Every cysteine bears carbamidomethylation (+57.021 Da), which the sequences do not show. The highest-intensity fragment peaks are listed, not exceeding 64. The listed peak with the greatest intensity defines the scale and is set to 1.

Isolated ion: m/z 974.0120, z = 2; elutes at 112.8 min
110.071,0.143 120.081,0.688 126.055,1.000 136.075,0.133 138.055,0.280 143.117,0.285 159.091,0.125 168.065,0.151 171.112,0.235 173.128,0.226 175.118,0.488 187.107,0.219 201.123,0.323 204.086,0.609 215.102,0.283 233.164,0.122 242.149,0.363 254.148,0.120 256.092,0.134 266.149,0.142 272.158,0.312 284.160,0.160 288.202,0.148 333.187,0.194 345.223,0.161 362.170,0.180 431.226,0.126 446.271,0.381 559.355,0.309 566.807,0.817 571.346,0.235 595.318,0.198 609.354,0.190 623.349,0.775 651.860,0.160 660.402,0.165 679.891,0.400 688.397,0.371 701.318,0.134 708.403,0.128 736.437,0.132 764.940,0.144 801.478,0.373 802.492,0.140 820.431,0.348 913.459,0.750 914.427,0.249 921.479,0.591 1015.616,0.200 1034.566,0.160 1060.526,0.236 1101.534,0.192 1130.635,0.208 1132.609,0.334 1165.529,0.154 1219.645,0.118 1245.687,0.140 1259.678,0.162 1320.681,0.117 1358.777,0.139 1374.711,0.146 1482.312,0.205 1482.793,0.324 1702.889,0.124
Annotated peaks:
mz,ion
175.118,y1 +R
288.202,y2 +L
345.223,y3 +G
446.271,y4 +T
559.355,y5 +L
660.402,y6 +T
820.431,y7 +C
921.479,y8 +T
1034.566,y9 +L
1219.645,y11 +AN
913.459,b9
201.123,a2
254.148,int(LTG-18)
272.158,int(LTG)
Peptide call: DLLLGSEANLTCTLTGLR
ID confidence: 99%
Elemental formula: C82H143N23O29S; Explained intensity: 25%; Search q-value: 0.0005; Cleavage: one end was not made by the enzyme; Order not fixed by the main ion series: D1-E7, A8-N9

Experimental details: Species in the dataset: Mycobacterium tuberculosis and Homo sapiens. The sample: extract: FASP tryptic digest. Digested with trypsin. Acquisition: HCD on Q Exactive.